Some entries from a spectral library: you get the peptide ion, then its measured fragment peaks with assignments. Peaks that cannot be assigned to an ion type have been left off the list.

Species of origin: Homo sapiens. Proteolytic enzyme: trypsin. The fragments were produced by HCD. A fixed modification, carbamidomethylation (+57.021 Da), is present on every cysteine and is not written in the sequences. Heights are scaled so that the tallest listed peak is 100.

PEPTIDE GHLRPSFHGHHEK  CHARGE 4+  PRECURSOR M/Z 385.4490
• 232.640 — 33 "b4++",
• 258.144 — 33 "y2-H2O",
• 304.153 — 28 "y5++",
• 371.191 — 42 "y12++++",
• 371.444 — 36 "y12++++ iso1",
• 380.946 — 33 "p-H2O++++",
• 381.195 — 56 "p-NH3++++",
• 413.215 — 87 "y3",
• 448.902 — 100 "y11+++",
• 464.898 — 35 "b12+++",
• 466.749 — 93 "b8++",
• 495.259 — 42 "b9++",
• 607.296 — 37 "y5",
• 795.416 — 79 "b7",
• 932.487 — 59 "b8"
Certainty: high, 99%

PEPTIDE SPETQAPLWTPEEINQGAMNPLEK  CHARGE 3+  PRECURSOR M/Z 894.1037
• 211.145 — 17 "int(PL)",
• 227.104 — 39 "int(PE)",
• 243.109 — 14 "int(NQ)",
• 328.151 — 15 "int(PET)",
• 340.186 — 14 "int(PLE)",
• 356.144 — 57 "int(PEE)",
• 486.220 — 20 "int(EEIN)",
• 486.289 — 67 "y4",
• 600.345 — 23 "y5",
• 614.281 — 43 "b6",
• 711.333 — 17 "b7",
• 731.385 — 27 "y6",
• 776.881 — 20 "y14-NH3++",
• 785.378 — 27 "y14++",
• 802.403 — 15 "y7",
• 824.414 — 36 "b8",
• 859.431 — 100 "y8",
• 970.463 — 23 "y9-NH3",
• 1010.490 — 32 "b9",
• 1093.530 — 22 "b10-H2O",
• 1094.514 — 15 "b10-NH3",
• 1101.541 — 66 "y10",
• 1111.541 — 39 "b10",
• 1214.627 — 19 "y11",
• 1569.744 — 29 "y14"
Certainty: high, 98%